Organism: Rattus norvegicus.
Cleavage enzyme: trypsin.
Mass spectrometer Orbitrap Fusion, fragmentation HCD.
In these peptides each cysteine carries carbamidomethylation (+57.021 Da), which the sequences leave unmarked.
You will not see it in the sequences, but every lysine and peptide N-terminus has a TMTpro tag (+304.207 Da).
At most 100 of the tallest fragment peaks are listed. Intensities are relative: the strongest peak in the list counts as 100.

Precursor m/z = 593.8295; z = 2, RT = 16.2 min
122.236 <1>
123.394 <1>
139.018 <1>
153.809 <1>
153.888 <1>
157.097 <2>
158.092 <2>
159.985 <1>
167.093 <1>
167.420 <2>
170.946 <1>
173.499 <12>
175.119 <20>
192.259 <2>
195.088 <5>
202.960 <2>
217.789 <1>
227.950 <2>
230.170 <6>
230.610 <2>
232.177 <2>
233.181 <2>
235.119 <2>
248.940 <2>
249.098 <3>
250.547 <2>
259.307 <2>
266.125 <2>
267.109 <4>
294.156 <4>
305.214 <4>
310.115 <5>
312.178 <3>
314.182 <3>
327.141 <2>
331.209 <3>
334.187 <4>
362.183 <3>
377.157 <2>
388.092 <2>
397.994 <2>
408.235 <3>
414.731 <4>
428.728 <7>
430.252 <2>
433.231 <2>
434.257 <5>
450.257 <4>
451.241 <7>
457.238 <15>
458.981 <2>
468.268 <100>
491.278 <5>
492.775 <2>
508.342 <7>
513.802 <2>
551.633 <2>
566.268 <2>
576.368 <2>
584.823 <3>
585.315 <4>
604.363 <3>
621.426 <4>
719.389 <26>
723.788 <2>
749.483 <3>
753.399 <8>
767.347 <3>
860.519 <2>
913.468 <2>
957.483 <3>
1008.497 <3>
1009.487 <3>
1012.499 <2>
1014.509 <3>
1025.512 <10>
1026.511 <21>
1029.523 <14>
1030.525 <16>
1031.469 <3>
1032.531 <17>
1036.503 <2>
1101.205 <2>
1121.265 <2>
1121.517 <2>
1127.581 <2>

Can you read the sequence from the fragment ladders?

Given a precursor m/z of 593.8295 and a charge of 2+, the neutral mass equals 1185.644 Da.

The y ions, taken from the C-terminus, build up from water plus a proton (19.018):
y1 175.119: +156.101 = R
y(n) 331.209: +156.090 = a mass that would fit R, or G + V
y(n) 468.268: +137.059 = H
y(n) 753.399: +285.131 = a mass that would fit E + R, or V + W
From the final y ion to the whole peptide (MH+): 433.25 = E with the terminal +304.21

b ladder as read from the N-terminus, with a proton (1.007) as the base:
b1 434.257: +433.250 = E with the terminal +304.21
b2 491.278: +57.021 = G
b3 604.363: +113.085 = L/I
b4 719.389: +115.026 = D
b6 913.468: +194.079 = a mass that would fit G + H
The last b ion falls 255.17 short of MH+ minus water, which corresponds to a mass that would fit R + V

b 913.468 plus y 331.209 differs from the neutral mass plus two protons by 57.02 = G
b 913.468 plus y 175.119 differs from the neutral mass plus two protons by 99.07 = V

Match: EGIDHGVR, calculated mass 1185.643 Da. Caveat: nothing in these steps tells L from I.

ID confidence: very strong
Fragment matches:
y1 175.119
y3 331.209
y4 468.268
y7 753.399
b1 434.257
b2 491.278
b3 604.363
b4 719.389
b5++ 428.728
b6 913.468
b6++ 457.238
y1-NH3 158.092
y3-NH3 314.182
y4-H2O 450.257
y4-NH3 451.241
y5-NH3 566.268
a3 576.368
p-H2O++ 584.823
p-NH3++ 585.315
GV internal 157.097
HG-CO internal 167.093
HG internal 195.088
HGV internal 294.156
DHG internal 310.115
whole tag 305.214